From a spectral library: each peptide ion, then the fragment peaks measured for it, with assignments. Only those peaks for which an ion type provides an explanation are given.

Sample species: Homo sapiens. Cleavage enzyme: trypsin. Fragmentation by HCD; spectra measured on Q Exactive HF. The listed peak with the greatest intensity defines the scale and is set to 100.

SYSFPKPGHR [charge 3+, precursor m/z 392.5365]
120.0807|57 = imm. F
136.0756|68 = imm. Y
158.0924|8 = y1-NH3
175.1189|57 = y1
223.1076|100 = a2
226.1549|34 = int. PK
251.1022|9 = b2
346.2036|15 = y6++
449.2250|6 = y4-NH3
463.2514|5 = y8++
463.7537|5 = y8++ M+1
466.2513|70 = y4
594.3494|7 = y5
691.3992|42 = y6
Conf.: 99%

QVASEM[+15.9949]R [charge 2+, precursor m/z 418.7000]
158.0924|15 = y1-NH3
175.1189|97 = y1
200.1393|53 = a2
210.1233|24 = b2-H2O
211.1073|11 = b2-NH3
258.1574|17 = y2-CH4SO
322.1535|15 = y2
409.6948|22 = precursor-H2O++
451.1970|11 = y3
474.2305|27 = y4-CH4SO
538.2281|31 = y4
545.2670|100 = y5-CH4SO
609.2651|54 = y5
Conf.: 99%